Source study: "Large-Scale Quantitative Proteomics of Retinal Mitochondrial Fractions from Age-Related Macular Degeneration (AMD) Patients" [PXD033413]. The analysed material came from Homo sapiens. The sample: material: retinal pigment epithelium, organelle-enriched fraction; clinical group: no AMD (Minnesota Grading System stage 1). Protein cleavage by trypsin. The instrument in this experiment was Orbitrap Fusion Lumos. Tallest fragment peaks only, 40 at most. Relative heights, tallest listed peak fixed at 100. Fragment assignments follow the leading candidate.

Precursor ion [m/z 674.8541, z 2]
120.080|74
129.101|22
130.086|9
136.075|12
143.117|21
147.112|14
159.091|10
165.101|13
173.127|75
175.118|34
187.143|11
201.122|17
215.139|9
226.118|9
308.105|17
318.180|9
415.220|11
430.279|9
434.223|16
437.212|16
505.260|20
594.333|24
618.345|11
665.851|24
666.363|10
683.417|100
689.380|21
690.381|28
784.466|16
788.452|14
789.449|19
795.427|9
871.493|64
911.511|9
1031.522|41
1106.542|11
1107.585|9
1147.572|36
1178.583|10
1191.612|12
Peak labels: y(1) at 175.118, y(4) at 430.279, y(7) at 683.417, y(8) at 784.466, y(9) at 871.493, y(10) at 1031.522, y(11) at 1178.583, b(3) at 318.180, a(2) at 143.117, precursor-H2O²⁺ at 665.851, internal FC(cam) at 308.105, immonium F at 120.080
Rank 1: GLFC(cam)STPGVALAR (secure)
Modifications: carbamidomethylation on C4 | Monoisotopic mass: 1347.6969 Da | Precursor error: -2.4 ppm | Backbone bonds with an ion: 7 of 12 | Protein: Enoyl-CoA hydratase domain-containing protein 3, mitochondrial (ECHDC3, Q96DC8) | Position in protein: 180-192 | Measured neutral mass: 1347.694 Da | Specificity: one end was not made by the enzyme